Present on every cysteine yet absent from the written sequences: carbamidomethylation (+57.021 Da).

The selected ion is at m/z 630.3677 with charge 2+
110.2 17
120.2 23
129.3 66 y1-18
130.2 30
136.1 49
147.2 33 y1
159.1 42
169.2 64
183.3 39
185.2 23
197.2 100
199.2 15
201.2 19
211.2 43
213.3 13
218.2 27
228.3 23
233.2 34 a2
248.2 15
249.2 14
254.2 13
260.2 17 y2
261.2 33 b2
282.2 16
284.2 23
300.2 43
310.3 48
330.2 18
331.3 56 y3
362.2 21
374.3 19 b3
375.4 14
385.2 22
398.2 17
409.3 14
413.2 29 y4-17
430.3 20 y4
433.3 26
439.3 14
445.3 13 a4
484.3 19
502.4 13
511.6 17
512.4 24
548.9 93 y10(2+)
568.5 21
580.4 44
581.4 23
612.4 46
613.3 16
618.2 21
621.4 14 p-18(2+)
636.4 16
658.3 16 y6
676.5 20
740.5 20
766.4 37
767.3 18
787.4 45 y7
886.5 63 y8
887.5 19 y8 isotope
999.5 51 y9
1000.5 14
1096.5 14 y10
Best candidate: YPLVEDLVALK, firm
Chemical formula: C60H98N12O17 | Calculated monoisotopic mass: 1258.7173 Da | Precursor mass error: +2.8 ppm | Explained intensity: 34% | Cleavages seen: 9 of 10 | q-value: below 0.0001 | Measured neutral mass: 1258.721 Da | Stretches of unproven order: D6-L7

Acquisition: The sample derives from Salmonella phage SPN3US. Sample details: material: cells; medium: M9CA medium with glucose. The digesting enzyme was trypsin. Analysis was carried out on Orbitrap Fusion Lumos. Fragments were measured at unit resolution, so match them within 0.5 m/z.